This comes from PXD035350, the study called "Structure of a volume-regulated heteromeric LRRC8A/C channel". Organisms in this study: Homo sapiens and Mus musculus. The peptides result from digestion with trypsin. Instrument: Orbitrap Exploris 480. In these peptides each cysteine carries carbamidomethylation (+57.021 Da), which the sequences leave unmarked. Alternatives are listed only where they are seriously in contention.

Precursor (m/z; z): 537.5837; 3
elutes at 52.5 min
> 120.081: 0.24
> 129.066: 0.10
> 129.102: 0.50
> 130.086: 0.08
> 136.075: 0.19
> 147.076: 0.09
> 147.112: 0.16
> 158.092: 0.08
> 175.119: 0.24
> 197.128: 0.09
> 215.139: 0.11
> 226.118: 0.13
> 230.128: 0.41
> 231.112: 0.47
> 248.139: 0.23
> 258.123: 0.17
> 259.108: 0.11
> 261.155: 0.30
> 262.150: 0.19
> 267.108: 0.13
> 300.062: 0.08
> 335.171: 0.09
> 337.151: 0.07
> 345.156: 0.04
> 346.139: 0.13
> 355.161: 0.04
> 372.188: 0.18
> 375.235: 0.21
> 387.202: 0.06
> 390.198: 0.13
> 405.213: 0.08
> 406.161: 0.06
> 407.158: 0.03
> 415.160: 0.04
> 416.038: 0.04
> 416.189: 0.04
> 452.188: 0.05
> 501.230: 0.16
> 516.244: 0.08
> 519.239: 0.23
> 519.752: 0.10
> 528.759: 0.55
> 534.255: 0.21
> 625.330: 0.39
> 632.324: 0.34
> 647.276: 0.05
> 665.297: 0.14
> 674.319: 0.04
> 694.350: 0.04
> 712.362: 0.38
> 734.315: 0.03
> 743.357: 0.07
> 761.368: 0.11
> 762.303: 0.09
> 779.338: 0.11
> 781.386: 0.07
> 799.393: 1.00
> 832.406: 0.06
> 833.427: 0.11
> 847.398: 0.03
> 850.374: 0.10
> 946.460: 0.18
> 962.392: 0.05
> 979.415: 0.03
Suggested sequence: KFEEMNAELEENK (99%)
Modified residues: none
Monoisotopic mass: 1609.7294 Da
Error: -0.1 ppm
Order not fixed by the main ion series: K1-E3
Peak assignments: 120.081 imm(F) | 129.102 y1-H2O | 130.086 y1-NH3 | 147.112 y1 | 261.155 y2 | 372.188 y3-H2O | 387.202 b3-H2O | 390.198 y3 | 405.213 b3 | 406.161 internal FEE | 501.230 y4-H2O | 516.244 b4-H2O | 519.239 y4 | 534.255 b4 | 632.324 y5 | 665.297 b5 | 743.357 y6-H2O | 761.368 y6 | 779.338 b6 | 832.406 y7 | 850.374 b7 | 962.392 b8-NH3 | 979.415 b8
Likely co-fragmented peptide: QFSSSYLSR, charge 2, m/z 537.76; its peaks: 175.119 y1 | 262.150 y2 | 375.235 y3 | 625.330 y5 | 712.362 y6 | 799.393 y7 | 946.460 y8